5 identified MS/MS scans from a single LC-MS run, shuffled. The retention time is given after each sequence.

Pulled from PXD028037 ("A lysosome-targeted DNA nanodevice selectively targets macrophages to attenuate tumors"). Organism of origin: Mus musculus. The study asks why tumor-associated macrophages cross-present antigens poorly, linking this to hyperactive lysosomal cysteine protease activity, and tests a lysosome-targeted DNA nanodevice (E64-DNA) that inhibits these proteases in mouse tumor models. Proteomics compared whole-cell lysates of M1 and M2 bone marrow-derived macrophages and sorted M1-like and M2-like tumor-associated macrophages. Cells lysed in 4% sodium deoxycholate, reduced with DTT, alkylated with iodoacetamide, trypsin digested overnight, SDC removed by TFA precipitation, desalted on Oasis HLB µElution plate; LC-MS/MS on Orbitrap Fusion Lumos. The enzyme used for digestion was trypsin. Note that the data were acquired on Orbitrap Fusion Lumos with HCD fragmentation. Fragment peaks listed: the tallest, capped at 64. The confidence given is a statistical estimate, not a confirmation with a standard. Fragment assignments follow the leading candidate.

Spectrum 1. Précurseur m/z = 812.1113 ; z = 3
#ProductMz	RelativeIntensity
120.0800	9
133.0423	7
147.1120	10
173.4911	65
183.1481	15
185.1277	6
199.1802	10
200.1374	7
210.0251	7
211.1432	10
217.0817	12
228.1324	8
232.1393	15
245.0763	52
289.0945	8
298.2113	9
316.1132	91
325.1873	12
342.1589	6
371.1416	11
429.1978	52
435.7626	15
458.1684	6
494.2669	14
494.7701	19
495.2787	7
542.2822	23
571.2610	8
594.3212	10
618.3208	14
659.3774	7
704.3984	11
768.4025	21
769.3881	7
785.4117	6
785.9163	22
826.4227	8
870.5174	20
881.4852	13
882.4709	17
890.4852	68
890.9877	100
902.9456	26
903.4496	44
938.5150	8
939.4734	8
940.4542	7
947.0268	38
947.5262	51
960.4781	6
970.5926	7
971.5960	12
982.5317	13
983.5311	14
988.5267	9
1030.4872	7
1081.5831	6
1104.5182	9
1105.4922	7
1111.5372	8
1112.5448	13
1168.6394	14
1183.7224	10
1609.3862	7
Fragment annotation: y1 +K at 147.1120, y6 at 768.4025, y7 +L at 881.4852, y8 +T at 982.5317, y10 +SV at 1168.6394, y14^2 at 785.4117, y16^2 +PI at 890.4852, y17^2 +L at 947.0268, b2 +DE at 245.0763, b3 +A at 316.1132, b4 +L at 429.1978, b5 +I at 542.2822, y17-17^2 at 938.5150, a2 at 217.0817, int(ALI) at 298.2113, int(PIN) at 325.1873, y16^2 isotope at 890.9877, y17^2 isotope at 947.5262, y8 isotope at 983.5311
Possible peptides: {"DEALILPINSSLSVTLHQDQLK": "99%"}
RT: 160.0 min

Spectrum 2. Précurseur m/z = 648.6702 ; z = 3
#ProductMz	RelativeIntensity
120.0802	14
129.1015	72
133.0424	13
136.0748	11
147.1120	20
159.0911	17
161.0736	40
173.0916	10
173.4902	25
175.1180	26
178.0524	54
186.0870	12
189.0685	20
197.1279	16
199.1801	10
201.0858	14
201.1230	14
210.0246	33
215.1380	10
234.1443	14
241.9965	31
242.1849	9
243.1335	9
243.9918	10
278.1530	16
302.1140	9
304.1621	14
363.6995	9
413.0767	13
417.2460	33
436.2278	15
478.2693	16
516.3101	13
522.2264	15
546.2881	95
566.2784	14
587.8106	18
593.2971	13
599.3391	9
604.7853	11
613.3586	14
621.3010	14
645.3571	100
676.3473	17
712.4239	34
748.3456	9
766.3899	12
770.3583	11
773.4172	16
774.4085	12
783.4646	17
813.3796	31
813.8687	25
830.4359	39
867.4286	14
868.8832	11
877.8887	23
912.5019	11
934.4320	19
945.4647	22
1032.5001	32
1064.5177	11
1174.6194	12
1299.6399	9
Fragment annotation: y1 +R at 175.1180, y2 +E at 304.1621, y3 +L at 417.2460, y4 +E at 546.2881, y5 +V at 645.3571, y6 +Q at 773.4172, y7 +G at 830.4359, y8 +D at 945.4647, y9 +S at 1032.5001, b2 +LK at 242.1849, b5 +ELE at 613.3586, b6 +V at 712.4239, b7 +A at 783.4646, b8 +E at 912.5019, b12 at 1299.6399, b4-17^2 at 234.1443
Possible peptides: {"LKELEVAESDGQVELER": "99%"}
RT: 89.5 min

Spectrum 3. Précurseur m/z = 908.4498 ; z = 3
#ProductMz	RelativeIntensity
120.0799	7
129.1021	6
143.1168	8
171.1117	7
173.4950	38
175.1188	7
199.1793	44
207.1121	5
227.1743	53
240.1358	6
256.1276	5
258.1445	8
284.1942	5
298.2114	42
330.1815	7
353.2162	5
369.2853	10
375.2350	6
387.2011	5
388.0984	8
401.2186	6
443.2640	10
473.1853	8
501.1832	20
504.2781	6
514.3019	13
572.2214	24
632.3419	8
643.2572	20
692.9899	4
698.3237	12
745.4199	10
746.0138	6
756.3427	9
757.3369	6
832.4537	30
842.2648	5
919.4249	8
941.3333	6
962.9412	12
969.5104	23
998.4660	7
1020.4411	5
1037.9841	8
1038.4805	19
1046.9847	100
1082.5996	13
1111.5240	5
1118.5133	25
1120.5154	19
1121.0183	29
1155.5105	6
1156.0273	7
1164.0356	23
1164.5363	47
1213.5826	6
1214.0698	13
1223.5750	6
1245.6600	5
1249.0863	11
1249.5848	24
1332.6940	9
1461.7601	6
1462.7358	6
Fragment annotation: y1 +R at 175.1188, y3 +VT at 375.2350, y4 +E at 504.2781, y5 +Q at 632.3419, y6 +L at 745.4199, y7 +S at 832.4537, y8 +H at 969.5104, y9 +L at 1082.5996, y10 +Y at 1245.6600, y11 +S at 1332.6940, y15^2 at 919.4249, y16^2 +S at 962.9412, y17^2 +A at 998.4660, y18^2 +P at 1046.9847, y19^2 +F at 1120.5154, y20^2 +S at 1164.0356, y21^2 +V at 1213.5826, y22^2 +A at 1249.0863, b2 +II at 227.1743, b3 +A at 298.2114, y18-18^2 at 1037.9841, y18-17^2 at 1038.4805, y19-18^2 at 1111.5240, y20-17^2 at 1155.5105, a2 at 199.1793, int(AV-28) at 143.1168, int(AV) at 171.1117, int(AVS-18) at 240.1358, int(PAS) at 256.1276, int(AVS) at 258.1445, imm. F at 120.0799, y19^2 isotope at 1121.0183, y20^2 isotope at 1164.5363, y22^2 isotope at 1249.5848
Possible peptides: {"IIAVSFPASC[Carbamidomethyl]SEESYLHSLQEVTR": "99%"}
RT: 150.7 min

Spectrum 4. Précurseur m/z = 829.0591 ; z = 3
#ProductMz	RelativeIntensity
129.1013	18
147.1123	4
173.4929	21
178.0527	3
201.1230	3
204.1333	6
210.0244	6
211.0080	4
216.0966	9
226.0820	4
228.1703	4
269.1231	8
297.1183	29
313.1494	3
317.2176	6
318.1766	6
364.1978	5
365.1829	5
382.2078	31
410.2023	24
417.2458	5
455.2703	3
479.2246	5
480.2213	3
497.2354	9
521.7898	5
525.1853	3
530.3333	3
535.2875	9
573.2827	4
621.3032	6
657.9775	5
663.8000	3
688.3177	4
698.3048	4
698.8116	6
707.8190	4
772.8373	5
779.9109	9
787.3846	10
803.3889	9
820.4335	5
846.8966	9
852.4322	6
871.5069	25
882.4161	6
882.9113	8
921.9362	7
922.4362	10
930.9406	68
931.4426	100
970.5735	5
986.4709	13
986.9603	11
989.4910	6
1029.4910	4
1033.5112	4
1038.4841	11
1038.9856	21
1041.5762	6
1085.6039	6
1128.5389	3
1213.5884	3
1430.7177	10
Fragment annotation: y1 +K at 147.1123, y2 +G at 204.1333, y3 +L at 317.2176, y5 +SM at 535.2875, y8 +SMV at 852.4322, y9 +H at 989.4910, y11 +SH at 1213.5884, y15^2 at 803.3889, y16^2 +S at 846.8966, y17^2 +A at 882.4161, y18^2 +P at 930.9406, y20^2 +SQ at 1038.4841, b2 +[Gln->pyro-Glu]-QN at 226.0820, b3 +A at 297.1183, b4 +I at 410.2023, b5 +S at 497.2354, y1-18 at 129.1013, y18-18^2 at 921.9362, y18-17^2 at 922.4362, y20-18^2 at 1029.4910, b5-18 at 479.2246, a3 at 269.1231, a4 at 382.2078, int(ASG) at 216.0966, int(SQP) at 313.1494, y17^2 isotope at 882.9113, y18^2 isotope at 931.4426, y20^2 isotope at 1038.9856
Possible peptides: {"[Gln->pyro-Glu]-QNAISQPASGSTFSHHSMVSMLGK": "99%"}
Looks chimeric with: VKDTEDVPMILVGNK [z=2] - b2 at 228.1703, y3 at 318.1766, y4 at 417.2458, y5 at 530.3333, b6 at 688.3177, b7 at 787.3846, y8 at 871.5069, y9 at 970.5735, y10 at 1085.6039, y13 at 1430.7177
RT: 103.8 min

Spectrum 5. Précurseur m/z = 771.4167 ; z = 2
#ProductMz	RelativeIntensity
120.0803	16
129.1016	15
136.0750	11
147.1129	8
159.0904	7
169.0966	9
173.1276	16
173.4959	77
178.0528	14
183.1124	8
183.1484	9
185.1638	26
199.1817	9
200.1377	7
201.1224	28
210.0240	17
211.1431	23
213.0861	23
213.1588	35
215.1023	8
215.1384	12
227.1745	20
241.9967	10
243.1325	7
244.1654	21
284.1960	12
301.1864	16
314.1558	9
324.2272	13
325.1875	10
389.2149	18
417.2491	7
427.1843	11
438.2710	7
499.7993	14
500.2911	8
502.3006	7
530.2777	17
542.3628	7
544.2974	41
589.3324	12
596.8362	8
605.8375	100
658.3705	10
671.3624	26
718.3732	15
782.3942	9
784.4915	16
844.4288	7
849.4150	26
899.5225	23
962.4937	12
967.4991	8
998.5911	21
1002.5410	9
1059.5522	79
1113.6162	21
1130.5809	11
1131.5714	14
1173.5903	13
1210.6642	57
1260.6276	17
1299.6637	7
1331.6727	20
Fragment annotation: y1 +K at 147.1129, y2 +P at 244.1654, y3 +G at 301.1864, y5 +LK at 542.3628, y7 +LE at 784.4915, y8 +D at 899.5225, y9 +V at 998.5911, y9^2 at 499.7993, y10 +D at 1113.6162, y11 +P at 1210.6642, y11^2 at 605.8375, y12^2 +M at 671.3624, b2 +IS at 201.1224, y1-18 at 129.1016, y11-18^2 at 596.8362, b2-18 at 183.1124, b3-18 at 314.1558, a2 at 173.1276, int(PDVD) at 427.1843
Possible peptides: {"ISMPDVDLELKGPK": "99%"}
Looks chimeric with: VLASNPIMESIGNAK [z=2] - b2 at 213.1588, b3 at 284.1960, y4 at 389.2149, y5 at 502.3006, y6 at 589.3324, y7 at 718.3732, y8 at 849.4150, y9 at 962.4937, y10 at 1059.5522, y11 at 1173.5903, y12 at 1260.6276
RT: 117.3 min